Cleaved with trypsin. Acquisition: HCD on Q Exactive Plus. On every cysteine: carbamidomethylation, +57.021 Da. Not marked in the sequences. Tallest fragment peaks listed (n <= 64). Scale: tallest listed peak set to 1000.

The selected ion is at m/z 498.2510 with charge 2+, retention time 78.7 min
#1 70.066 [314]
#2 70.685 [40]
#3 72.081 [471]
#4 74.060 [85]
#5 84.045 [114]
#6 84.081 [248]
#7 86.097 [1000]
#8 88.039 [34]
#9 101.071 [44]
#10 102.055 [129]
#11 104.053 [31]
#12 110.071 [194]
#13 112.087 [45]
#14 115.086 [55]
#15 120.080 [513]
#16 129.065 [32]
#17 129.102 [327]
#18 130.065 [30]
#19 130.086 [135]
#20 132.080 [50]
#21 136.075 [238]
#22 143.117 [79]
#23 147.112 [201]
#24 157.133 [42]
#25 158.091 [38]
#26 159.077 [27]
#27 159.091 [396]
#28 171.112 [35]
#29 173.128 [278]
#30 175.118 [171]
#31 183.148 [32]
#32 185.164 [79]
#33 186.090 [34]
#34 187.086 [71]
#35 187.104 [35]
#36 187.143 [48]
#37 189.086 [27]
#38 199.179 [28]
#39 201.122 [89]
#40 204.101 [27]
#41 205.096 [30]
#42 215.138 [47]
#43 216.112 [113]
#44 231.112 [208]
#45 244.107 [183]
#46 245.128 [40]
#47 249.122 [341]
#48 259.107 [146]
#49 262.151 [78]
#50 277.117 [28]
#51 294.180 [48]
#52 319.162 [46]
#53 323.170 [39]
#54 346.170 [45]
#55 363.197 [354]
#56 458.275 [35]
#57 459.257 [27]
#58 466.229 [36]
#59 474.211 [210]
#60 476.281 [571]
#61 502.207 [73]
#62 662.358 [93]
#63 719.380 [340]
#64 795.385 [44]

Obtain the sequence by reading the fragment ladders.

The precursor at m/z 498.2510 with charge 2+ has a neutral mass of 994.487 Da.

y series (read from the C-terminus; start 19.018, water plus a proton):
y1 175.118: +156.100 = R
y2 262.151: +87.033 = S
y3 363.197: +101.046 = T
y4 476.281: +113.084 = L/I
y5 662.358: +186.077 = W
y6 719.380: +57.022 = G
From the last y ion to the intact peptide (MH+): 276.11 = a gap (could be E + F, in either order)

These steps get as far as (276.11 Da)GWLTSR, leaving the gaps open. Any L could be I.

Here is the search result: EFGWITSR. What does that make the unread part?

276.11 Da is EF, whose residues add up to 276.111.
Peptide mass: 994.487 Da (calculated).

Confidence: 99%
Ions assigned: immonium T (74.060), immonium E-H2O (84.045), immonium L/I (86.097), a1 (102.055), immonium R-NH3 (112.087), immonium F (120.080), y1-NH3 (158.091), immonium W (159.091), y1 (175.118), int(IT-CO) (187.143), int(TS) (189.086), int(FG) (205.096), int(IT) (215.138), int(GW-CO) (216.112), int(GW) (244.107), a2 (249.122), b2-H2O (259.107), y2 (262.151), b2 (277.117), y5-NH3++ (323.170), y3-NH3 (346.170), y3 (363.197), y4-H2O (458.275), y4-NH3 (459.257), y4 (476.281), b4-H2O (502.207), y5 (662.358), y6 (719.380)